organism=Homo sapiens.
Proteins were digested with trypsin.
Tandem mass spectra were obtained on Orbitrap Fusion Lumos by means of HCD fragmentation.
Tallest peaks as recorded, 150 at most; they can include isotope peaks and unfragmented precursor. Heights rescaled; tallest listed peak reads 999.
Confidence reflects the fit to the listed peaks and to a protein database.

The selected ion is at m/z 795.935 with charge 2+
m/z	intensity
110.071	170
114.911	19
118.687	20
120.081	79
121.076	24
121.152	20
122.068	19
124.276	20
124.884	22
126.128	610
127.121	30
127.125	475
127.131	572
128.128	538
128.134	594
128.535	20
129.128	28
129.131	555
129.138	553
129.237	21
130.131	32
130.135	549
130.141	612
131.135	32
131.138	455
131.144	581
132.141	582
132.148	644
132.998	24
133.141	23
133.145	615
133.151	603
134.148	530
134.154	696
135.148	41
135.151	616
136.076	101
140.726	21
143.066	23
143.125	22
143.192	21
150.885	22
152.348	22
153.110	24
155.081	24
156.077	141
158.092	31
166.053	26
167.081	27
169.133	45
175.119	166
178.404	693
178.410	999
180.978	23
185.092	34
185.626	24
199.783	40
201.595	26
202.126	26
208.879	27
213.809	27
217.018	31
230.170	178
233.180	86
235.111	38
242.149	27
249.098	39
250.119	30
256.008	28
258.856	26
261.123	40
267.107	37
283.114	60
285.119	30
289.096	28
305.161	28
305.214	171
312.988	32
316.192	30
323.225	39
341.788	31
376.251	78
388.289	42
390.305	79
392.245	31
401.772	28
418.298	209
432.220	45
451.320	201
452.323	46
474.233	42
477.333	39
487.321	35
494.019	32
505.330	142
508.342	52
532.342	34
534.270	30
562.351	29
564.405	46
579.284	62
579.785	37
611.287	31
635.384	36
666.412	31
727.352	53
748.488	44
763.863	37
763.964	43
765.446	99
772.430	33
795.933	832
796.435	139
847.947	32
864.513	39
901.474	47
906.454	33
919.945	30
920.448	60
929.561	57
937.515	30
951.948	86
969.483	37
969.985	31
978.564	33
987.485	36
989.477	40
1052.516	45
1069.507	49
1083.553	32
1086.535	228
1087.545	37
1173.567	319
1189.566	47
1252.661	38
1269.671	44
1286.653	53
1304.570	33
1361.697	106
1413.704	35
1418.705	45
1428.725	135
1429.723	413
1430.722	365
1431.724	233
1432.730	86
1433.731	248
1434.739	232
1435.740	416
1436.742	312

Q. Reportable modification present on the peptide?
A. Yes, a TMTpro tag on the N-terminus.

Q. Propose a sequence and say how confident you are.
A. [TMTpro]-LSPYVNYQFR
Conf.: 0.99

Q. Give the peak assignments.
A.
m/z 175.119: y1+
m/z 727.352: y5+
m/z 989.477: y7+
m/z 1086.535: y8+
m/z 1173.567: y9+
m/z 418.298: b1+
m/z 505.330: b2+
m/z 765.446: b4+
m/z 864.513: b5+
m/z 978.564: b6+
m/z 1269.671: b8+
m/z 158.092: y1-NH3+
m/z 305.161: y2-NH3+
m/z 1069.507: y8-NH3+
m/z 487.321: b2-H2O+
m/z 1252.661: b8-NH3+
m/z 390.305: a1+
m/z 477.333: a2+
m/z 795.933: precursor++
m/z 474.233: internal PYVN
m/z 120.081: immonium F
m/z 136.076: immonium Y
m/z 305.214: cleaved tag
m/z 126.128: reporter ion
m/z 127.121: reporter ion
m/z 127.125: reporter ion
m/z 127.131: reporter ion
m/z 128.128: reporter ion
m/z 128.134: reporter ion
m/z 129.128: reporter ion
m/z 129.131: reporter ion
m/z 129.138: reporter ion
m/z 130.131: reporter ion
m/z 130.135: reporter ion
m/z 130.141: reporter ion
m/z 131.135: reporter ion
m/z 131.138: reporter ion
m/z 131.144: reporter ion
m/z 132.141: reporter ion
m/z 132.148: reporter ion
m/z 133.141: reporter ion
m/z 133.145: reporter ion
m/z 133.151: reporter ion
m/z 134.148: reporter ion
m/z 134.154: reporter ion
m/z 135.148: reporter ion
m/z 135.151: reporter ion
m/z 796.435: precursor++ M+1
m/z 1087.545: y8+ M+1

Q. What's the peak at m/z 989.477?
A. Ion y7+ is the peak at m/z 989.477: the last 7 residues (YVNYQFR), charge 1+.

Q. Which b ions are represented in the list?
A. b1, b2, b4, b5, b6 and b8.